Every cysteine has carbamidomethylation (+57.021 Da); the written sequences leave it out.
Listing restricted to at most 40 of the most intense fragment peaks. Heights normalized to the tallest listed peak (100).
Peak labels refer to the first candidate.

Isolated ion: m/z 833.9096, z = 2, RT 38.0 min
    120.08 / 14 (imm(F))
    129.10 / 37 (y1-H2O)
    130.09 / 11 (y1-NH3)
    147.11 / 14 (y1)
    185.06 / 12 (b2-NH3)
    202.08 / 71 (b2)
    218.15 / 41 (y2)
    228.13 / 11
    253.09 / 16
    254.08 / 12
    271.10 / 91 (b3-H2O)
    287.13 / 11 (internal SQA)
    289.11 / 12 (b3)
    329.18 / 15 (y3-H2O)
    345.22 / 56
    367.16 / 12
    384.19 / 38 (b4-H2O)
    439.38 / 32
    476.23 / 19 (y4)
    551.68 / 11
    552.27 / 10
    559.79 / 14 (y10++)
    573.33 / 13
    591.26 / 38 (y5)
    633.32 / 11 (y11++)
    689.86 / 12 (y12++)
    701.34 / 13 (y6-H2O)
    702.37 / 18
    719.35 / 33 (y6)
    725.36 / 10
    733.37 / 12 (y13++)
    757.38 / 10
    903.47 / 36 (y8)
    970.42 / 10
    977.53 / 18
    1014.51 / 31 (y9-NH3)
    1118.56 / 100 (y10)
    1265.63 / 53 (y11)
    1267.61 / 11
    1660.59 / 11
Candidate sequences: {"NSSLFSQALKDEEAK": "almost certain"}
Molecular formula: C71H115N19O27
Precursor error: -9.8 ppm
Source protein: Coiled-coil domain-containing protein 89 (CCDC89, Q8N998)
Location: 161-175
Neutral mass: 1665.805 Da
Order not fixed by the main ion series: N1-S2, S6-Q7, A8-L9

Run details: The sample under study is from Homo sapiens. Precursor fragmentation: HCD.